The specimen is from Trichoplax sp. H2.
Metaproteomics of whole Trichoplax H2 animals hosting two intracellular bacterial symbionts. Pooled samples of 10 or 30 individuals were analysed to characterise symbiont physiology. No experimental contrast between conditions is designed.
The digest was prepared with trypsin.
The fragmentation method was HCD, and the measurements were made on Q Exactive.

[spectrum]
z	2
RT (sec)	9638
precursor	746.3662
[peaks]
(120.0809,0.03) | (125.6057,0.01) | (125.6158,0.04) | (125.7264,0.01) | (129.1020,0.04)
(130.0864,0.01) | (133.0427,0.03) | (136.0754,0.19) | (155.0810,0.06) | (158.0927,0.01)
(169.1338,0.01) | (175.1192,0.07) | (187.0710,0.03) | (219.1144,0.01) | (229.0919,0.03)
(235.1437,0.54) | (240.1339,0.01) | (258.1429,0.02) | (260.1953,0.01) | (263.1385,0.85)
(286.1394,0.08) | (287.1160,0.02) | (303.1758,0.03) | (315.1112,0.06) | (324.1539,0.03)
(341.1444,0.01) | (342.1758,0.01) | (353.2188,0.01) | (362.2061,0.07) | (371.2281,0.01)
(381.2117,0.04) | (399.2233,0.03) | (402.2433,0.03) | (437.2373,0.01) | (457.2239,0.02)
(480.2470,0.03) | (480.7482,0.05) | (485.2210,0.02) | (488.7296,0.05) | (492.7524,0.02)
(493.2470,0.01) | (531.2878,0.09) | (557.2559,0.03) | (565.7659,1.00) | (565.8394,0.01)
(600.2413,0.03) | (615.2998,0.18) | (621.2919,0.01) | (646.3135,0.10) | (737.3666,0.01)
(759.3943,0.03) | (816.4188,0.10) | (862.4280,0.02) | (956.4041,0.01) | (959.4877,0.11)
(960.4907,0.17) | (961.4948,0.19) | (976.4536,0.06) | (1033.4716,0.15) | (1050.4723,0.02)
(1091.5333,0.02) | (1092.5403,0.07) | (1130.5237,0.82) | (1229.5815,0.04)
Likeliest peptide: VYVPGC[+57.0215]GLDEVQR
Confidence: 99%
Mods: carbamidomethylation on C6 | Chemical formula: C64H102N18O21S | Theoretical neutral mass: 1490.7188 Da | Backbone bonds with an ion: 11 of 12 | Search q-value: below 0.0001 | Protein match: Tetraspanin (TRIADDRAFT_63517, B3RLW5) | Position in protein: 176-188 | Order not fixed by the main ion series: V1-Y2
What each peak is:
- imm(C(cam)), 133.0427
- imm(Y), 136.0754
- int(PG), 155.0810
- y1-NH3, 158.0927
- y1, 175.1192
- a2, 235.1437
- b2, 263.1385
- y2, 303.1758
- int(PGC[+57.0215]), 315.1112
- b3, 362.2061
- y3, 402.2433
- y8++, 488.7296
- y4, 531.2878
- y10-NH3++, 557.2559
- y10++, 565.7659
- int(PGC[+57.0215]GLD), 600.2413
- y11++, 615.2998
- y5, 646.3135
- precursor-H2O++, 737.3666
- y6, 759.3943
- y7, 816.4188
- y8, 976.4536
- y9, 1033.4716
- y10, 1130.5237
- y11, 1229.5815
Likely co-fragmented peptide: EGVLMPLQQGSSSR, 2+, precursor 744.88. Ions: b2 187.0710, b3 286.1394, b4 399.2233, y6 621.2919, y9 959.4877